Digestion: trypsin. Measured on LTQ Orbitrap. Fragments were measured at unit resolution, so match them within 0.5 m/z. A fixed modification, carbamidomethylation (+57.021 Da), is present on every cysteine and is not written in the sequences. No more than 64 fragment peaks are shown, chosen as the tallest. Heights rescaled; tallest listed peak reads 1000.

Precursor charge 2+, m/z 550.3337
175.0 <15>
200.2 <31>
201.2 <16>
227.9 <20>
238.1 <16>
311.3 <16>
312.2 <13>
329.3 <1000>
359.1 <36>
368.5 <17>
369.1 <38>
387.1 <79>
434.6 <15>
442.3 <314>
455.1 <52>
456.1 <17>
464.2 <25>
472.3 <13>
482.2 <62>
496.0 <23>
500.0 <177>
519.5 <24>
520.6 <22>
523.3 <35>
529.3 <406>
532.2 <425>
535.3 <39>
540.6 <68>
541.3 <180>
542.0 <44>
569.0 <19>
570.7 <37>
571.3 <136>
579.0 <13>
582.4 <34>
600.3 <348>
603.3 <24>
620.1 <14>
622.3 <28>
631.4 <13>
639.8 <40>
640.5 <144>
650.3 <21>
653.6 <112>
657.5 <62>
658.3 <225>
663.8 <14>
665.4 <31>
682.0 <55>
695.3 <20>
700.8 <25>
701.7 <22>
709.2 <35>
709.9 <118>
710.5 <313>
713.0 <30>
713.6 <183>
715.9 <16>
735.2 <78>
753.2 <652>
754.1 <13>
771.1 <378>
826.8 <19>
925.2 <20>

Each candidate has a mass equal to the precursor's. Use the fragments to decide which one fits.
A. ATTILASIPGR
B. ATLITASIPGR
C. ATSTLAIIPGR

A. The number of matched b and y ions is 14 for A, 12 for B and 7 for C.

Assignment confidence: 99%
What each peak is:
329.3 y3
359.1 a4
369.1 b4-H2O
387.1 b4
442.3 y4
482.2 b5-H2O
500.0 b5
529.3 y5
541.3 precursor-H2O²⁺
571.3 b6
582.4 y6-H2O
600.3 y6
640.5 b7-H2O
658.3 b7
695.3 y7-H2O
713.6 y7